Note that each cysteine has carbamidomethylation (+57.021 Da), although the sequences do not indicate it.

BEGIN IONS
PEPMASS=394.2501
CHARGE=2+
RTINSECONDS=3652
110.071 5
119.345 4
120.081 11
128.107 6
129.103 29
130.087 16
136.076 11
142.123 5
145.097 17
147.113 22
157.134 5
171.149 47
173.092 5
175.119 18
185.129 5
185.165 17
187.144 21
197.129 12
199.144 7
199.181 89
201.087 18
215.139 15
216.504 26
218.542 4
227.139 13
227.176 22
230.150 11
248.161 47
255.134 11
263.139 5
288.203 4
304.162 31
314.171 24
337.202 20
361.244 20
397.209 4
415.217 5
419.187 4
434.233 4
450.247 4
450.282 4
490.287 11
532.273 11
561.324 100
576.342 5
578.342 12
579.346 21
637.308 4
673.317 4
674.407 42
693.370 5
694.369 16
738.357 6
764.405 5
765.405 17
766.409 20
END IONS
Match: LLAEITK
How sure: very strong, 99%
Formula: C36H66N8O11; Precursor error: +0.7 ppm; Matched intensity: 56%; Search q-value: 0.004; Protein match: Lipoprotein (NAMH_1484, B9L688); Position in protein: 165-171
Assigned peaks:
147.113 y1
248.161 y2
361.244 y3
490.287 y4
561.324 y5
674.407 y6
227.176 b2
129.103 y1-H2O
130.087 y1-NH3
230.150 y2-H2O
199.181 a2
157.134 internal LA-CO
173.092 internal AE-CO
185.129 internal LA
187.144 internal IT-CO
197.129 internal IT-H2O
201.087 internal AE
215.139 internal IT
314.171 internal LAE
415.217 internal AEIT
Probable second peptide in the scan: VVITADGAFRK (3+), giving b2 199.144, y3 450.282, y5 578.342, y6 693.370, y7 764.405

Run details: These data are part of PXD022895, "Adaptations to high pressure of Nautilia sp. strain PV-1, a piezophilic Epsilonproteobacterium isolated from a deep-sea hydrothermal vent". Sample species: Nautilia sp. PV-1. Sample conditions: strain: PV-1; material: cells; genome: NZ_CP026530. Proteins were cut into peptides with trypsin. Instrument used: Q Exactive HF.